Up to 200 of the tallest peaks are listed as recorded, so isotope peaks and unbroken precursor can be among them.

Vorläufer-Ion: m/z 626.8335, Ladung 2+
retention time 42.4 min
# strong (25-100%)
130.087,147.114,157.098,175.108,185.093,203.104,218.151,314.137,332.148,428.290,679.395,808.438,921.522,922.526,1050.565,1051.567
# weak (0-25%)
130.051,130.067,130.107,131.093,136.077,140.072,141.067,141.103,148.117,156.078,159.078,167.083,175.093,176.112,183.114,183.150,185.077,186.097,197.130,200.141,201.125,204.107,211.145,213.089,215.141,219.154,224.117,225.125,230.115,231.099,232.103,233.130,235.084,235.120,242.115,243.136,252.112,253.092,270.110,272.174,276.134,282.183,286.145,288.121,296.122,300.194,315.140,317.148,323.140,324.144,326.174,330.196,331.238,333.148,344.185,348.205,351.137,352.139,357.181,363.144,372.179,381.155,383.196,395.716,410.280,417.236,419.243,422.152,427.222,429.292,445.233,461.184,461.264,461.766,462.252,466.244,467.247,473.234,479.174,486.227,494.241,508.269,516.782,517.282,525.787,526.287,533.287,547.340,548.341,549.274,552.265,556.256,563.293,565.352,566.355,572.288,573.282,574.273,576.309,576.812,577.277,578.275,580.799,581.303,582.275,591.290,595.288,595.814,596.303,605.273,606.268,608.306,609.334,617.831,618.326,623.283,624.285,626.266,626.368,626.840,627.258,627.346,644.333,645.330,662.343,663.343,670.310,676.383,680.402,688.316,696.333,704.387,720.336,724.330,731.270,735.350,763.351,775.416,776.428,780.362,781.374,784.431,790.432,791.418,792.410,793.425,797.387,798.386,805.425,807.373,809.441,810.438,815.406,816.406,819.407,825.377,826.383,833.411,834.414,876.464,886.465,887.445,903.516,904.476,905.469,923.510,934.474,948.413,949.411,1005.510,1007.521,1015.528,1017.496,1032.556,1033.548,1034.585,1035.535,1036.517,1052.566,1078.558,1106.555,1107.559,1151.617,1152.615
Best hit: TTELENHPLAK, confident
Formula: C54H89N15O19
Calculated mass: 1251.6459 Da
Precursor error: +5.2 ppm
Intensity explained: 72%
Bonds covered: 10 of 10
Termini: one end was not made by the enzyme
Order not fixed by the main ion series: none
Ions assigned: 147.11: y1, 218.15: y2, 331.24: y3, 428.29: y4, 565.35: y5, 679.40: y6, 808.44: y7, 921.52: y8, 461.26: y8(2+), 1050.57: y9, 525.79: y9(2+), 1151.62: y10, 576.31: y10(2+), 203.10: b2, 332.15: b3, 445.23: b4, 574.27: b5, 688.32: b6, 825.38: b7, 1106.56: b10, 130.09: y1-17, 200.14: y2-18, 201.13: y2-17, 410.28: y4-18, 790.43: y7-18, 791.42: y7-17, 395.72: y7-18(2+), 903.52: y8-18, 1032.56: y9-18, 516.78: y9-18(2+), 185.09: b2-18, 314.14: b3-18, 427.22: b4-18, 670.31: b6-18, 807.37: b7-18, 175.11: a2, 417.24: a4, 797.39: a7, 1078.56: a10, 617.83: p-18(2+), 618.33: p-17(2+), 183.15: int(PL-28), 211.15: int(PL), 213.09: int(TE-18), 215.14: int(EL-28), 224.12: int(NH-28), 225.13: int(EL-18), 231.10: int(TE), 235.12: int(HP), 243.14: int(EL), 252.11: int(NH), 282.18: int(PLA), 326.17: int(TEL-18), 344.19: int(TEL), 348.21: int(HPL), 357.18: int(LEN), 363.14: int(ENH-18), 372.18: int(ELE), 381.16: int(ENH), 419.24: int(HPLA), 462.25: int(NHPL), 494.24: int(LENH), 148.12: y1 M+1, 176.11: a2 M+1, 186.10: b2-18 M+1, 204.11: b2 M+1, 219.15: y2 M+1, 232.10: int(TE) M+1, 315.14: b3-18 M+1, 333.15: b3 M+1, 429.29: y4 M+1, 461.77: y8(2+) M+1, 517.28: y9-18(2+) M+1, 526.29: y9(2+) M+1, 566.36: y5 M+1, 576.81: y10(2+) M+1, 680.40: y6 M+1, 798.39: a7 M+1, 809.44: y7 M+1, 810.44: y7 M+2, 826.38: b7 M+1, 922.53: y8 M+1, 1051.57: y9 M+1, 1052.57: y9 M+2, 1107.56: b10 M+1, 1152.62: y10 M+1

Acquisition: This sample is of Bombyx mori origin. Sample conditions: material: whole animal; time: egg, freshly laid (white); stage: egg. Cleaved with trypsin. Fragmentation by HCD; spectra measured on Orbitrap Exploris 480.